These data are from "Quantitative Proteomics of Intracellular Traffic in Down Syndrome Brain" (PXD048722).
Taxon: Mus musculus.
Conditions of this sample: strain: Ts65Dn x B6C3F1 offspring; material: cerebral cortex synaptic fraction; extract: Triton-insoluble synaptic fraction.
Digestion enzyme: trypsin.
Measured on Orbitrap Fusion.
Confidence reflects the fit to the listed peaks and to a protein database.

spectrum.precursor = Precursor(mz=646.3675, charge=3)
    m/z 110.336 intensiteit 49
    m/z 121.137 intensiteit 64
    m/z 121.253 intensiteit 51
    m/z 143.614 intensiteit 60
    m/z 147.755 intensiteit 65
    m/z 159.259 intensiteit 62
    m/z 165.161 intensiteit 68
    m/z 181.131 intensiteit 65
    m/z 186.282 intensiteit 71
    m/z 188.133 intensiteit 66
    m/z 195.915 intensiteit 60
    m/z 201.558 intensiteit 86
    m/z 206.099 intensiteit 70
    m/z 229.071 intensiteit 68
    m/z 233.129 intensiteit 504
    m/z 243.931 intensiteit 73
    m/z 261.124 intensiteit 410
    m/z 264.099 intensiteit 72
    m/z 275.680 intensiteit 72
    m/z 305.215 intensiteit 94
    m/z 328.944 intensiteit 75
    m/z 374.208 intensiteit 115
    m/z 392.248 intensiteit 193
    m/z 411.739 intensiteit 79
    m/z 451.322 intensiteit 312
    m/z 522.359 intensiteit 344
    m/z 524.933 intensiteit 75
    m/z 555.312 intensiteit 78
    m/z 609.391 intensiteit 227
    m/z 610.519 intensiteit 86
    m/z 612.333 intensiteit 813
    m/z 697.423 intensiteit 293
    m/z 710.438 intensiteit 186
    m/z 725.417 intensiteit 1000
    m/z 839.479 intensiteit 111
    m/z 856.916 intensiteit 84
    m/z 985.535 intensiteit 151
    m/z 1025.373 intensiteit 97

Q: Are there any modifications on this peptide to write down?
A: Yes; a TMTpro tag on the N-terminus and a TMTpro tag on K12.

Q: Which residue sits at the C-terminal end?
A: Lysine, written K.

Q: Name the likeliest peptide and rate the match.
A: [TMTpro]-SYGIPYIETSAK[TMTpro] (99%)

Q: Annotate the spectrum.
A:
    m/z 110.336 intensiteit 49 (n/a)
    m/z 121.137 intensiteit 64 (n/a)
    m/z 121.253 intensiteit 51 (n/a)
    m/z 143.614 intensiteit 60 (n/a)
    m/z 147.755 intensiteit 65 (n/a)
    m/z 159.259 intensiteit 62 (n/a)
    m/z 165.161 intensiteit 68 (n/a)
    m/z 181.131 intensiteit 65 (n/a)
    m/z 186.282 intensiteit 71 (n/a)
    m/z 188.133 intensiteit 66 (n/a)
    m/z 195.915 intensiteit 60 (n/a)
    m/z 201.558 intensiteit 86 (n/a)
    m/z 206.099 intensiteit 70 (n/a)
    m/z 229.071 intensiteit 68 (n/a)
    m/z 233.129 intensiteit 504 (internal-PY-CO)
    m/z 243.931 intensiteit 73 (n/a)
    m/z 261.124 intensiteit 410 (internal-PY)
    m/z 264.099 intensiteit 72 (n/a)
    m/z 275.680 intensiteit 72 (n/a)
    m/z 305.215 intensiteit 94 (intact tag)
    m/z 328.944 intensiteit 75 (n/a)
    m/z 374.208 intensiteit 115 (internal-IPY)
    m/z 392.248 intensiteit 193 (b1)
    m/z 411.739 intensiteit 79 (n/a)
    m/z 451.322 intensiteit 312 (y1)
    m/z 522.359 intensiteit 344 (y2)
    m/z 524.933 intensiteit 75 (n/a)
    m/z 555.312 intensiteit 78 (b2)
    m/z 609.391 intensiteit 227 (y3)
    m/z 610.519 intensiteit 86 (n/a)
    m/z 612.333 intensiteit 813 (b3)
    m/z 697.423 intensiteit 293 (a4)
    m/z 710.438 intensiteit 186 (y4)
    m/z 725.417 intensiteit 1000 (b4)
    m/z 839.479 intensiteit 111 (y5)
    m/z 856.916 intensiteit 84 (n/a)
    m/z 985.535 intensiteit 151 (b6)
    m/z 1025.373 intensiteit 97 (n/a)

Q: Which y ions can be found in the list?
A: y1, y2, y3, y4 and y5.